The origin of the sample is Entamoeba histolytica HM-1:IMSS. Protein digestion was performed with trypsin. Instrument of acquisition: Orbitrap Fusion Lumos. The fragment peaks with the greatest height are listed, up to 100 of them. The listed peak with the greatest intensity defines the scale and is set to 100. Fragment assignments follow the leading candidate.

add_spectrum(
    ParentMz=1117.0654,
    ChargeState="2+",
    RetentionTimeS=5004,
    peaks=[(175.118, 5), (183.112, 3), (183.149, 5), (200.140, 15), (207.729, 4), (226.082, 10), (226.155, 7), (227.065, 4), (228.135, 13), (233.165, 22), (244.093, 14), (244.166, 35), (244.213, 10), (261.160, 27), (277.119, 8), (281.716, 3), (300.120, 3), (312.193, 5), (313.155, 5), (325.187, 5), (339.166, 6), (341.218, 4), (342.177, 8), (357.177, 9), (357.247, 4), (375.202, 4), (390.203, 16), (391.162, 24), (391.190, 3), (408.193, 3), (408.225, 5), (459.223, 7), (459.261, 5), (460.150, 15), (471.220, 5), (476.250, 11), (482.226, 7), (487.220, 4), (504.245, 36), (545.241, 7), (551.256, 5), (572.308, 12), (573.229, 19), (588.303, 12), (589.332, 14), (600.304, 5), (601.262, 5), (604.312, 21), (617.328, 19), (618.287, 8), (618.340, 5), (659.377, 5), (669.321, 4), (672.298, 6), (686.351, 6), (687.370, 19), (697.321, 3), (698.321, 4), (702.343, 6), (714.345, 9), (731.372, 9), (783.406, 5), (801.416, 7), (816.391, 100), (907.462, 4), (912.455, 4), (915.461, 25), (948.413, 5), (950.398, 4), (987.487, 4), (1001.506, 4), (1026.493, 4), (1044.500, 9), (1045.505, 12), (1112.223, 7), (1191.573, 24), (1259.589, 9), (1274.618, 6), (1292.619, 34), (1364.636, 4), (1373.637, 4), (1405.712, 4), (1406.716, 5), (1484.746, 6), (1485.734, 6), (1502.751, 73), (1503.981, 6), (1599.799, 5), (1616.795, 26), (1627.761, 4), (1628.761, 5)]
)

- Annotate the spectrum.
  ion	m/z
y7	816.391
y13	1502.751
b4	504.245
y2	244.166
y11	1292.619
b2	261.160
y14	1616.795
y8	915.461
int(FEN)	391.162
y10	1191.573
a2	233.165
y5	604.312
int(PLTFEV)	687.370
b5	617.328
b3	390.203
int(NI-28)	200.140
int(PDSC(+57.02))	460.150
int(EN)	244.093
a5	589.332
int(NI)	228.135
int(PLTFE)	588.303
a4	476.250
int(EN-18)	226.082
b6-17	714.345
int(ENI)	357.177
b6	731.372
y9	1044.500
int(NIN)	342.177
int(FE)	277.119
y2-18	226.155
int(ENI-18)	339.166
y13-17	1485.734
y13-18	1484.746
y11-18	1274.618
int(ENIN)	471.220
y12 isotope	1406.716
int(PLT)	312.193
int(INP)	325.187
int(PLTF)	459.261
b5-17	600.304
y9-18	1026.493
y12	1405.712
b4-17	487.220
y3	357.247
int(PDS)	300.120

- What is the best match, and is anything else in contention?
  IFENINPLTFEVPDSC(+57.02)IPK (prob. 99%)

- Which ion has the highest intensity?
  m/z 816.391, ion y7, the last 7 residues (PDSCIPK), charge 1+.

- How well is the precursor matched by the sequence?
  +1.2 ppm, based on a calculated m/z of 1117.0641.